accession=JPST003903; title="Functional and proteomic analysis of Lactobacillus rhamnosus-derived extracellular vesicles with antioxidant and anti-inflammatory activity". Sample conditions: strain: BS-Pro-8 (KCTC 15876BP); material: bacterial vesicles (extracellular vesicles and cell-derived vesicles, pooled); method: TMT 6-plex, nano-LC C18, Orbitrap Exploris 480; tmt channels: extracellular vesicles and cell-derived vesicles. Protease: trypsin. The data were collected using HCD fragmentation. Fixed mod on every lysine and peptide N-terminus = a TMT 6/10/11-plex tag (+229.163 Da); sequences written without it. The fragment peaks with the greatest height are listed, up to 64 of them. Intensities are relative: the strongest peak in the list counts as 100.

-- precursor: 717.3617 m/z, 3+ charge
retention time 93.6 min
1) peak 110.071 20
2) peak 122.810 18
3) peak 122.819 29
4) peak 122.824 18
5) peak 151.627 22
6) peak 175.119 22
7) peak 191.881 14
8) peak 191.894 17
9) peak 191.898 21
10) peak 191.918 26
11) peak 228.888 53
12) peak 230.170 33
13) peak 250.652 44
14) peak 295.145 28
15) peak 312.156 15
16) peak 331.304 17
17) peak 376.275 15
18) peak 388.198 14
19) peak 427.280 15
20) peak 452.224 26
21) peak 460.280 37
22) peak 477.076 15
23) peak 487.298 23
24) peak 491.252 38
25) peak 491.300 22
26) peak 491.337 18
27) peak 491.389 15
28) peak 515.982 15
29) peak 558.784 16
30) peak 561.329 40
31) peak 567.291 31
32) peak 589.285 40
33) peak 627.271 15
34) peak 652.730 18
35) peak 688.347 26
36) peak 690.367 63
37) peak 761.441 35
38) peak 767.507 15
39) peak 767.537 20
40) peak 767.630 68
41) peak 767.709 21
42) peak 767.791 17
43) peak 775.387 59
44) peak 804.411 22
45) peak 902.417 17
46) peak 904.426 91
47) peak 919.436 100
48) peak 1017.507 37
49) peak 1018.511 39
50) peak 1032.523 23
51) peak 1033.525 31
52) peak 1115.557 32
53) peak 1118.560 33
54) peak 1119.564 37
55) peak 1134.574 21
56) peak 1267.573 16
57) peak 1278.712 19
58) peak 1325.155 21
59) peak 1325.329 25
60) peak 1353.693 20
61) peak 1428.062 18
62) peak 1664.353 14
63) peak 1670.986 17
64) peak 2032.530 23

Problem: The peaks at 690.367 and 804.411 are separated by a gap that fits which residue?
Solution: It works out to 114.044, which fits asparagine (N) (residue mass 114.043).

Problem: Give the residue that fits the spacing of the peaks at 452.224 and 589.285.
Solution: A gap of 137.061 fits histidine (H), residue mass 137.059.

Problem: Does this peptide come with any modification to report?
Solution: The answer is no.

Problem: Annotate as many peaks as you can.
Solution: 175.119: y1+, 452.224: y3+, 589.285: y4+, 295.145: y4++, 688.347: y5+, 775.387: y6+, 388.198: y6++, 904.426: y7+, 1017.507: y8+, 1118.560: y9+, 460.280: b2+, 561.329: b3+, 690.367: b4+, 804.411: b5+, 919.436: b6+, 1032.523: b7+, 902.417: b6-NH3+, 1115.557: b8-H2O+, 110.071: imm(H), 230.170: cleaved tag, 1018.511: y8+ isotope, 1119.564: y9+ isotope

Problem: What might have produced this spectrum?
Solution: MVTENDLTIESVHYNR
Match confidence: high, 99%
Runners-up: none